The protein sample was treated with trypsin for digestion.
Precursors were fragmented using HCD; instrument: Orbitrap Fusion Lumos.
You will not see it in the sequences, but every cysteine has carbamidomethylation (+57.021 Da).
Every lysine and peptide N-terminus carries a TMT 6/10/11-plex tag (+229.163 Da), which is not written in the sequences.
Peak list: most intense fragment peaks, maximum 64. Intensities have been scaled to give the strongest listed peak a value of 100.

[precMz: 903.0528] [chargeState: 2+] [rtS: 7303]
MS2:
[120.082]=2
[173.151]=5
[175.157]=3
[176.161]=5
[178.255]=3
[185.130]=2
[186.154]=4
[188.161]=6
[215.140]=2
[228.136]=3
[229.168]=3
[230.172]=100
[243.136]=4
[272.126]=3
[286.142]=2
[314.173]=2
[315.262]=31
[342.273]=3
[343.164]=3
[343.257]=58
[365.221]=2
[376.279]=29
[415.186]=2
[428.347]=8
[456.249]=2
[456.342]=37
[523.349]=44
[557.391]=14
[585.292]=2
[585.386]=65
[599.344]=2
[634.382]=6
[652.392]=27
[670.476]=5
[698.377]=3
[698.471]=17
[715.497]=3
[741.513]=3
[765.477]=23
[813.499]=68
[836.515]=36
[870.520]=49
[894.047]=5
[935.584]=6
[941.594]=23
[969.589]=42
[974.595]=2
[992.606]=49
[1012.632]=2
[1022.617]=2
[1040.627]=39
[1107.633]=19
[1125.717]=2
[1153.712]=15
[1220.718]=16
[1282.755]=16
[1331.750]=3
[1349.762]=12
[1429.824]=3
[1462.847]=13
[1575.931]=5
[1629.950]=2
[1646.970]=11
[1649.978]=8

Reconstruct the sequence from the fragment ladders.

For the precursor at m/z 903.0528 in charge state 2+, the neutral mass is 1804.091 Da.

y ladder from the C-terminus, baseline water + proton = 19.018:
y1 376.279: +357.261 = K(+229.16)
y2 523.349: +147.070 = F
y3 652.392: +129.043 = E
y4 765.477: +113.085 = L/I
y5 836.515: +71.038 = A
y6 935.584: +99.069 = V
y7 992.606: +57.022 = G
y8 1107.633: +115.027 = D
y9 1220.718: +113.085 = L/I
y10 1349.762: +129.044 = E
y11 1462.847: +113.085 = L/I
The gap from the last y ion to the whole peptide (MH+) is 342.25, which corresponds to L/I with the terminal +229.16

b fragments, read from the N-terminus, starting with one proton (1.007):
b1 343.257: +342.250 = L/I with the terminal +229.16
b2 456.342: +113.085 = L/I
b3 585.386: +129.044 = E
b4 698.471: +113.085 = L/I
b5 813.499: +115.028 = D
b6 870.520: +57.021 = G
b7 969.589: +99.069 = V
b8 1040.627: +71.038 = A
b9 1153.712: +113.085 = L/I
b10 1282.755: +129.043 = E
b11 1429.824: +147.069 = F
From: last b ion; to: whole peptide (MH+ - H2O); difference: 357.26 = K(+229.16)

Match = LLELDGVALEFK, mass (calc.) = 1804.075 Da. The steps do not tell L from I, so the letters chosen there are not shown by the ladders.

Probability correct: 99%
Annotated peaks:
ion	m/z
F immonium	120.082
internal-AL	185.130
internal-LE-CO	215.140
internal-GVA	228.136
intact tag	230.172
internal-LE	243.136
internal-DGV	272.126
internal-LDG	286.142
internal-ALE	314.173
a1	315.262
internal-DGVA	343.164
b1	343.257
y1	376.279
internal-ELDG	415.186
a2	428.347
b2	456.342
y2	523.349
a3	557.391
b3	585.386
y3-H2O	634.382
y3	652.392
a4	670.476
b4	698.471
y4	765.477
b5	813.499
y5	836.515
b6	870.520
precursor-H2O++	894.047
y6	935.584
a7	941.594
b7	969.589
y7-H2O	974.595
y7	992.606
a8	1012.632
b8-H2O	1022.617
b8	1040.627
y8	1107.633
a9	1125.717
b9	1153.712
y9	1220.718
b10	1282.755
y10-H2O	1331.750
y10	1349.762
b11	1429.824
y11	1462.847